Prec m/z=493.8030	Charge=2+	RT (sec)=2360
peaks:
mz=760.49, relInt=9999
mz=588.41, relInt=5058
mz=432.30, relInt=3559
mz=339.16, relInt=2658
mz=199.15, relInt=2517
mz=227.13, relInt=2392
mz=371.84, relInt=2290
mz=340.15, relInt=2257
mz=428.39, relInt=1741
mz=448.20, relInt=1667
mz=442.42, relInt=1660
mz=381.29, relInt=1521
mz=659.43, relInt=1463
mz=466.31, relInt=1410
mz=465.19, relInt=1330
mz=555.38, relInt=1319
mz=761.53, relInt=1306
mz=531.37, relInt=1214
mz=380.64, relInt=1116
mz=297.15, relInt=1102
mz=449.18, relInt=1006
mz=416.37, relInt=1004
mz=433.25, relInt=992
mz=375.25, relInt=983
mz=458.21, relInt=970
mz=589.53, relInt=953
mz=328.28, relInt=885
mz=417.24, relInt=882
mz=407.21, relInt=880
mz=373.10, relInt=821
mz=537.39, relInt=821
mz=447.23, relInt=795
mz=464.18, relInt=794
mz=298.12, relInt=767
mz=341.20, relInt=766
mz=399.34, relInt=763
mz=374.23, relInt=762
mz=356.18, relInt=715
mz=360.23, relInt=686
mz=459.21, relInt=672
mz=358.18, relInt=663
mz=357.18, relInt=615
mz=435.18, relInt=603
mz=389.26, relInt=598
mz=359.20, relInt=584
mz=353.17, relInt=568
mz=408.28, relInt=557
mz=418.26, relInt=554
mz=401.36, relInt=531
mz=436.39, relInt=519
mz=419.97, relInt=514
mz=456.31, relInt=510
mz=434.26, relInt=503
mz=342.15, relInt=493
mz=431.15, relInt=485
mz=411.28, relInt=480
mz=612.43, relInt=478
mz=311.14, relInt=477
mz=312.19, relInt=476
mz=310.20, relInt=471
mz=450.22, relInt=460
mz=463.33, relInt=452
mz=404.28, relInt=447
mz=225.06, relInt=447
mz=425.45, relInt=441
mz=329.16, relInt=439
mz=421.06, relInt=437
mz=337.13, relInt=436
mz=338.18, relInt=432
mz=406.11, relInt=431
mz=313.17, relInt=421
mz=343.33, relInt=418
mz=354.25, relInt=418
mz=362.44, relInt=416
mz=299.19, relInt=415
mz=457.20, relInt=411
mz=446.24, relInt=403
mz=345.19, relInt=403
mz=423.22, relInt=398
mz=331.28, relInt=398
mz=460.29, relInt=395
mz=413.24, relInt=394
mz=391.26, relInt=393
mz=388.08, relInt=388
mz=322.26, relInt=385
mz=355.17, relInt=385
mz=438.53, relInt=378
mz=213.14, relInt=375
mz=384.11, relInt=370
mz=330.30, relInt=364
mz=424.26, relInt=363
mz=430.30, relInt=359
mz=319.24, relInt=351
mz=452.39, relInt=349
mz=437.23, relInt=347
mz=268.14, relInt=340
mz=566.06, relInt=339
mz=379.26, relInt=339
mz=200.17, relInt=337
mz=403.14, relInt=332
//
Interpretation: LITAGVGSLR
Certainty: confident, 99%
Could also be: none close
Molecular formula: C43H79N13O13 | Error: -0.6 ppm | Backbone bonds with an ion: 6 of 9 | From protein: Cilia- and flagella-associated protein 52 (TCDM_07459, V5BIZ5) | Species: Trypanosoma cruzi | Measured neutral mass: 985.591 Da | Order not shown by the fragments: S8-R10
Peak labels: y(3) (375.25); y(4) (432.30); y(5) (531.37); y(6) (588.41); y(7) (659.43); y(8) (760.49); b(2) (227.13); b(3) (328.28); b(4) (399.34); b(5) (456.31); b(6) (555.38); b(7) (612.43); b(3)-H2O (310.20); b(4)-H2O (381.29); b(6)-H2O (537.39); a(2) (199.15); y(4) iso1 (433.25); y(6) iso1 (589.53); y(8) iso1 (761.53)

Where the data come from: The analysed material came from Trypanosoma cruzi Dm28c. Recorded for this sample: strain: Dm28c; genotype: wild type. Protease used: trypsin. Acquisition instrument: LTQ Orbitrap XL ETD. Low-resolution MS/MS; allow 0.5 m/z on fragment masses.